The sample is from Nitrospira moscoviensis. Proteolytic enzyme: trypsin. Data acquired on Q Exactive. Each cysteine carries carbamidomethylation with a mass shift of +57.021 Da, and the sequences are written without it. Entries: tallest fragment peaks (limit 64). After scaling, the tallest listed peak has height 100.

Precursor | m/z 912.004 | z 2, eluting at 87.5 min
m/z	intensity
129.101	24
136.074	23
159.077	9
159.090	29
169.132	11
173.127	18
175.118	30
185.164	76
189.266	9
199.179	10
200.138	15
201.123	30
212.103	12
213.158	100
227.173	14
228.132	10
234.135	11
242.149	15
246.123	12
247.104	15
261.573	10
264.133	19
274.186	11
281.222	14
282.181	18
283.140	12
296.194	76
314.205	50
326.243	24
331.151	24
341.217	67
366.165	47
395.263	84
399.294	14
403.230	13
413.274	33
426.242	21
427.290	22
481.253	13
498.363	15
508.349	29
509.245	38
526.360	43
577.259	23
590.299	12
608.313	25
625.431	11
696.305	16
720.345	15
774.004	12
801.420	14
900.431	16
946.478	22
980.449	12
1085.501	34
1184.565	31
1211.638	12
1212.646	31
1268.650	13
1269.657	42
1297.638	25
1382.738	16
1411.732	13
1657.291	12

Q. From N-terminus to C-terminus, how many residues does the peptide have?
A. Residues: 17.

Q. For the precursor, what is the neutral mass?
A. Applying (m/z − 1.00728) × 2 yields 1821.993 Da.

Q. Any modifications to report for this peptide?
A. Modifications to report: none.

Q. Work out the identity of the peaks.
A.
  366.165 y3
  577.259 y5
  1085.501 y10
  1184.565 y11
  1297.638 y12
  213.158 b2
  326.243 b3
  413.274 b4
  526.360 b5
  696.305 y6-H2O
  395.263 b4-H2O
  508.349 b5-H2O
  185.164 a2
  498.363 a5
  296.194 internal-LSL-H2O
  314.205 internal-LSL
  427.290 internal-LSLL
  136.074 immonium Y

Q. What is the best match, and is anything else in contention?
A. LVLSLLVGQSVHPNPYS
ID confidence: 0.99
Looks chimeric with: VIQVIGPVVDVEFPPGR, 2+, precursor 911.01. Ions: y1 175.118, b3 341.217, y4 426.242, y7 801.420, y11 1211.638, y12 1268.650